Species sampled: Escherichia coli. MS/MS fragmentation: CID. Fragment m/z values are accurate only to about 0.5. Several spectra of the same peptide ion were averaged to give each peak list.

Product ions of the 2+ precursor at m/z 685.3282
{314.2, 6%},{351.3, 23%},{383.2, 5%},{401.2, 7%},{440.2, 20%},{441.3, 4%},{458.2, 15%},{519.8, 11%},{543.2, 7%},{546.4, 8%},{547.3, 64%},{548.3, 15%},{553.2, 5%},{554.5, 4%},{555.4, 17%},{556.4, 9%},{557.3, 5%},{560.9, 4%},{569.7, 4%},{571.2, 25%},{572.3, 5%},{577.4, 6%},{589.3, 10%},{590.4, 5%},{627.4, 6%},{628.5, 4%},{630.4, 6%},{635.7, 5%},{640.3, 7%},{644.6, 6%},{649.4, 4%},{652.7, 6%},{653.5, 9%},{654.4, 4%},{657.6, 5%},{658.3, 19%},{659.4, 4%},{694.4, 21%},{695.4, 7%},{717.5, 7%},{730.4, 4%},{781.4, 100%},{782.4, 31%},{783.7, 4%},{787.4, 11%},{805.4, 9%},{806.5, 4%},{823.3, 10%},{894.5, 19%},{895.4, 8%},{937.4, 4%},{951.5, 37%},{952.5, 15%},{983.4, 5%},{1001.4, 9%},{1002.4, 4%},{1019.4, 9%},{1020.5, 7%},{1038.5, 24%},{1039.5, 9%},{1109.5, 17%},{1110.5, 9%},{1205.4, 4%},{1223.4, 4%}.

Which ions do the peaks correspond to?
y3 351.3, y5 547.3, y6 694.4, y7 781.4, y8 894.5, y9 951.5, y10 1038.5, y10^2 519.8, y11 1109.5, y11^2 555.4, b6 589.3, b8 823.3, b10 1019.4, y11-H2O^2 546.4, b3-H2O 314.2, b4-H2O 401.2, b5-H2O 458.2, b6-H2O 571.2, b7-H2O 658.3, b8-H2O 805.4, b10-H2O 1001.4, y5 isotope 548.3, b6-H2O isotope 572.3, b6 isotope 590.4, b7-H2O isotope 659.4, y6 isotope 695.4, y7 isotope 782.4, b8-H2O isotope 806.5, y8 isotope 895.4, y9 isotope 952.5, b10-H2O isotope 1002.4, y10 isotope 1039.5, y11 isotope 1110.5

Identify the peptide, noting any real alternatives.
EMASGLSM[+15.9949]PVGFK, probability 0.99

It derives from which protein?
Phospho-2-dehydro-3-deoxyheptonate aldolase, Tyr-sensitive (aroF, P00888), residues 175 to 187.

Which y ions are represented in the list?
y3, y5, y6, y7, y8, y9, y10 and y11.